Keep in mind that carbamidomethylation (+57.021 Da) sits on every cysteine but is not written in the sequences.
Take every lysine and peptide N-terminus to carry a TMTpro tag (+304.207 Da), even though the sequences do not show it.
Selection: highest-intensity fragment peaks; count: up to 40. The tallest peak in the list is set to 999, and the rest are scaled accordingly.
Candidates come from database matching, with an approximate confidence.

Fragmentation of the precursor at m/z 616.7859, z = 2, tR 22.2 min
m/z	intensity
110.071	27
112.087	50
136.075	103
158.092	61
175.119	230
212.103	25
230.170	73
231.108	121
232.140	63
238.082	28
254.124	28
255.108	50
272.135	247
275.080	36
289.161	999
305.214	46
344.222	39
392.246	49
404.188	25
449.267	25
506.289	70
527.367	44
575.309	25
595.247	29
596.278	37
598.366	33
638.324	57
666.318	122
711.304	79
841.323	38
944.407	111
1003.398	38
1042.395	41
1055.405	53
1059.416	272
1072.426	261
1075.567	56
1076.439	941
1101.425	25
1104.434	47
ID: SGGCYN[+0.9840]NR
Probability correct: 99%
Modifications: deamidation on N6
Formula: C43[13C]7H78N14[15N]2O18S
Monoisotopic mass: 1231.5576 Da
Matched intensity: 48%
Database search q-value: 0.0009
From protein: Calpain-6 (Capn6, O35646)
Location: 371-378
Measured neutral mass: 1231.557 Da
Order taken from the database: none
Peak identities: 112.087 imm(R-NH3), 136.075 imm(Y), 158.092 y1-NH3, 175.119 y1, 272.135 y2-NH3, 275.080 internal GGC, 289.161 y2, 305.214 tag ion, 392.246 b1, 404.188 y3, 449.267 b2, 506.289 b3, 638.324 a4, 666.318 b4, 841.323 y7, 944.407 b6

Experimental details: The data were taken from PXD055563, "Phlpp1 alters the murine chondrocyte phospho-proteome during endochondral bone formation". The sample comes from Mus musculus. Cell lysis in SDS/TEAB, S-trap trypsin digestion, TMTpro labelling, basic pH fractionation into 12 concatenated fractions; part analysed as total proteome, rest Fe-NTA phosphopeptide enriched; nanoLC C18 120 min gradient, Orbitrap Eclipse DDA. The sample: material: chondrocytes; extract: total protein (unenriched); fraction: 02. Proteins were cut into peptides with trypsin.